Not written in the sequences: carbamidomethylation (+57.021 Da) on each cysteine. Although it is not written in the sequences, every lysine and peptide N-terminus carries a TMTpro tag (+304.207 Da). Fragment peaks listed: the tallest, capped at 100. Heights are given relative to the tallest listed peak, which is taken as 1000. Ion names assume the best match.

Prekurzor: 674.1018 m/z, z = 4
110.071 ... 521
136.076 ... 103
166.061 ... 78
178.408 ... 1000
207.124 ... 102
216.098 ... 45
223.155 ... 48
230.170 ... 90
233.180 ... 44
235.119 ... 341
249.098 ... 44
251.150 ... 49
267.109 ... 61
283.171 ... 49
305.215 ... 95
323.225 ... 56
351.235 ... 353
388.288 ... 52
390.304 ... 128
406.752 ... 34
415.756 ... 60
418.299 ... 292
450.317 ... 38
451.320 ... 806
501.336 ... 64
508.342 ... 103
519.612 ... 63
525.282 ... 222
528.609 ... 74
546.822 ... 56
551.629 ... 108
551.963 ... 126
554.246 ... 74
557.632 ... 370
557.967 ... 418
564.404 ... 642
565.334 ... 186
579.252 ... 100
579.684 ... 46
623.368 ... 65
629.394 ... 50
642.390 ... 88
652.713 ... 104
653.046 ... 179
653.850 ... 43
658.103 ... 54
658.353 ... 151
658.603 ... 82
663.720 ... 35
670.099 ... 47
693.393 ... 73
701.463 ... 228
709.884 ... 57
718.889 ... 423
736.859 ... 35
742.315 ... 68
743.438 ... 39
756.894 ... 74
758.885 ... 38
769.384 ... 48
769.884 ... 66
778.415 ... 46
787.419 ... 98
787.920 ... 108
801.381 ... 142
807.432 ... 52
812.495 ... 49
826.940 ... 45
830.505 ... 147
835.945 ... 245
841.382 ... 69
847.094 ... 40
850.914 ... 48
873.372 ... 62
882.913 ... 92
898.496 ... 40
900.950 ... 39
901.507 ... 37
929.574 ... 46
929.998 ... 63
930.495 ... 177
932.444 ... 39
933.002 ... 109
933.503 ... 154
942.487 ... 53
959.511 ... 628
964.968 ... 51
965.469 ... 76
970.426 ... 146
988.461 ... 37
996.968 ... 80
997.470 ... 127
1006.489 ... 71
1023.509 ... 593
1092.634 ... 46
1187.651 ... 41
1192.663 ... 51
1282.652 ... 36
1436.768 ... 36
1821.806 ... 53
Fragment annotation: 451.32 y1, 564.40 y2, 959.51 b6-CH4SO, 1023.51 b6, 110.07 H immonium, 718.89 y9^2, 557.97 y11^3 M+1, 557.63 y11^3, 351.24 y3^2, 235.12 internal-PH, 418.30 b1, 835.95 y11^2, 701.46 y3, 525.28 y10^3, 565.33 b2, 658.35 prec-CH4SO^4 M+1, 830.51 y4, 801.38 b11^2, 390.30 a1, 997.47 b14^2 M+1, 787.92 y10^2 M+1, 136.08 Y immonium, 207.12 internal-PH-CO, 579.25 internal-PHSQE, 787.42 y10^2, 305.22 whole tag, 882.91 b12^2, 658.60 prec-CH4SO^4 M+2, 996.97 b14^2, 693.39 b3, 1006.49 b6-NH3, 742.32 internal-PHSQEY, 501.34 b2-CH4SO, 267.11 internal-EH, 415.76 y4^2, 709.88 y9-H2O^2, 546.82 y6^2, 658.10 prec-CH4SO^4, 807.43 b4, 629.39 b3-CH4SO, 251.15 internal-HL, 812.50 y4-H2O, 223.16 internal-HL-CO, 1092.63 y6, 778.42 y10-H2O^2, 929.57 y5, 826.94 y11-H2O^2, 216.10 internal-NT, 249.10 internal-EH-H2O, 932.44 b13^2, 743.44 b4-CH4SO, 988.46 b14-NH3^2, 1436.77 y9, 736.86 b10^2, 406.75 y4-H2O^2
Plausible peptides:
  IM[Oxidation]QNTDPHSQEYVEHLK 99%
PTMs: oxidation on M2
Elemental formula: C105[13C]14H187N27[15N]4O37S
Monoisotopic mass: 2692.3776 Da
Explained intensity: 69%
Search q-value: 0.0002

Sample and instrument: Organism: Homo sapiens. Sample details: strain: HCT116; material: cell lysate; extract: soluble fraction after 48-58 °C heat gradient; multiplexed treatments: water control, O-acetyl-ADP-ribose, ADP-ribose, nicotinamide, NAD, AMP (1 mM each). Digestion enzyme: trypsin. MS instrument: Orbitrap Fusion Lumos | fragmentation: HCD.